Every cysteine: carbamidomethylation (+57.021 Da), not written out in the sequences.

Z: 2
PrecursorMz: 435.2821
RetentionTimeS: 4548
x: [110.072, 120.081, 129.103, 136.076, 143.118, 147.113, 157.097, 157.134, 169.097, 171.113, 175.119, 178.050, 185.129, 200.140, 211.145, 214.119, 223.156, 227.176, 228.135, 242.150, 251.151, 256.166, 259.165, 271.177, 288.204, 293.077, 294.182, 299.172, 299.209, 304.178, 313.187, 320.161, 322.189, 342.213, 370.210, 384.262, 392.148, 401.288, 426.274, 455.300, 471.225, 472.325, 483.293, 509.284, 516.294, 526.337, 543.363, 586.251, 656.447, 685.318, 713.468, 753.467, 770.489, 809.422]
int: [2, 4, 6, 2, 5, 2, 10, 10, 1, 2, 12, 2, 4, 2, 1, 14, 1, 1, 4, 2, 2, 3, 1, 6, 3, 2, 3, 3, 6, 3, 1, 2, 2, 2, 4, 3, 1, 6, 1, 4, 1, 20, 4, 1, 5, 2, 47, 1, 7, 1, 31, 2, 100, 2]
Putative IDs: {"VGGLAALIR": "99%"}
PTMs: none; Elemental formula: C39H72N12O10; Error: +0.2 ppm; Bonds covered: 8 of 8; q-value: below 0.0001
Ions assigned: a2 at 129.10 | internal GL-CO at 143.12 | b2 at 157.10 | internal LA-CO at 157.13 | internal GL at 171.11 | y1 at 175.12 | internal LA at 185.13 | b3 at 214.12 | internal LI at 227.18 | internal GGL at 228.14 | internal GLA at 242.15 | internal LAA at 256.17 | y2-NH3 at 271.18 | y2 at 288.20 | internal GGLA at 299.17 | internal GLAA at 313.19 | y3-NH3 at 384.26 | y3 at 401.29 | precursor-H2O++ at 426.27 | y4-NH3 at 455.30 | y4 at 472.33 | y5-NH3 at 526.34 | y5 at 543.36 | y6 at 656.45 | y7 at 713.47 | y8-NH3 at 753.47 | y8 at 770.49

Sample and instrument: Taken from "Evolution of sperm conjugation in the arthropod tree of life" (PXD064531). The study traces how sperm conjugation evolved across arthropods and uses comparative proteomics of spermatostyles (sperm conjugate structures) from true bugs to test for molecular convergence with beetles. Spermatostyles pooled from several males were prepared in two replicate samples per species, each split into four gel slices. Protease used: trypsin. The data come from Orbitrap Fusion Lumos.